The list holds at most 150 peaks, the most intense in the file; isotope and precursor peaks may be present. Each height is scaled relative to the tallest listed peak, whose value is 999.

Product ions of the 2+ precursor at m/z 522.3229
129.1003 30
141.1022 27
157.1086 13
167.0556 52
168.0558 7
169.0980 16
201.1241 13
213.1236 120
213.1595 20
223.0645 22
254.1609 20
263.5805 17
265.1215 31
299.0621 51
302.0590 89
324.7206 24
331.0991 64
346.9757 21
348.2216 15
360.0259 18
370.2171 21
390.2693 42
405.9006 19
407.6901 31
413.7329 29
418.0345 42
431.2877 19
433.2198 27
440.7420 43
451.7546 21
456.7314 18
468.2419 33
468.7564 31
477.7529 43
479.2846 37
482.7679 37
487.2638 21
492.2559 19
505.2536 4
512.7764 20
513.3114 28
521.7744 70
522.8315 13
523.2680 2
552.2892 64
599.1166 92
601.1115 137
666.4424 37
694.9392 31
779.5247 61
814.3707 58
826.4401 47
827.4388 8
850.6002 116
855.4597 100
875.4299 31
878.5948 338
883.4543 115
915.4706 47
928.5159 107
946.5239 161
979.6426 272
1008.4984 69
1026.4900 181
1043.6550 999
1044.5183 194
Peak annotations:
265.1215,y2 +VM[Oxidation]
254.1609,b2 +RP
666.4424,b6
779.5247,b7 +L
390.2693,b7++
878.5948,b8 +V
201.1241,y2-CH4SO
324.7206,b6-H2O++
431.2877,b8-NH3++
850.6002,a8
ID: RPGKKVLVM[Oxidation] (prob. 90%)
Formula: C46H86N14O11S
Mass error: -0.8 ppm
Backbone bonds with an ion: 4 of 8
From protein: Galectin-related protein (LGALSL, Q3ZCW2)
Taxon: Homo sapiens
Neutral mass: 1042.631 Da

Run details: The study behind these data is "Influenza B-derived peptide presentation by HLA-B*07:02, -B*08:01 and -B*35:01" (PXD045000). This one is from Homo sapiens. Cryomilled cell lysis, HLA-I immunoaffinity purification with W6/32, acid elution, RP-HPLC fractionation pooled into 9 pools, iRT peptides spiked; DDA LC-MS/MS on Q Exactive Plus. Sample conditions: strain: C1R.B*07:02; material: B-lymphoblastoid cells; genotype: transfected with HLA-B*07:02; treatment: uninfected; extract: HLA class I peptides immunopurified with W6/32 antibody; fraction: pool 4. Enzyme: none (no digestion step).